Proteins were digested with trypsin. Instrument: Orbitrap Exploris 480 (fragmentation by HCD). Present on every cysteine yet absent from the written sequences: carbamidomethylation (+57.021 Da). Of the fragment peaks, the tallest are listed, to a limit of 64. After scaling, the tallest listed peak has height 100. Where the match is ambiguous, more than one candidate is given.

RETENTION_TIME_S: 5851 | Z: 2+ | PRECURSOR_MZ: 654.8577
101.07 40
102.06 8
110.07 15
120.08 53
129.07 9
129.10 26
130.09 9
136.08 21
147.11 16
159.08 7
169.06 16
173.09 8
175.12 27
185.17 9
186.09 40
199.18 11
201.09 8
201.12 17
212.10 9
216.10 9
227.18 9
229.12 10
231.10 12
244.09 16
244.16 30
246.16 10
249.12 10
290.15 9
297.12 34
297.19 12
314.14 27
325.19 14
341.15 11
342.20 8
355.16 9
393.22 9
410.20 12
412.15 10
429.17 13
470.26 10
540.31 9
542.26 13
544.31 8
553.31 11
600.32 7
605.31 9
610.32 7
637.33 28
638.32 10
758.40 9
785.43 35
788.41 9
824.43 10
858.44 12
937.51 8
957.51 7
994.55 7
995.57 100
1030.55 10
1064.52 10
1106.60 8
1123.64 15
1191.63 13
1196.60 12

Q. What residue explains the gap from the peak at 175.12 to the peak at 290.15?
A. Delta = 115.03; match: aspartate (D) (residue mass 115.03).

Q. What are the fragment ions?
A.
* 175.12 = y1 +R
* 290.15 = y2 +D
* 785.43 = y6
* 393.22 = y6++
* 995.57 = y8 +PL
* 186.09 = b2 +GQ
* 314.14 = b3 +Q
* 1106.60 = y9-NH3
* 553.31 = y9-H2O++
* 169.06 = b2-NH3
* 297.12 = b3-NH3
* 101.07 = imm. Q

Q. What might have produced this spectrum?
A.
1. GQQPLPWLVDR 0.99

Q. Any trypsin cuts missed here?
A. No missed cleavages.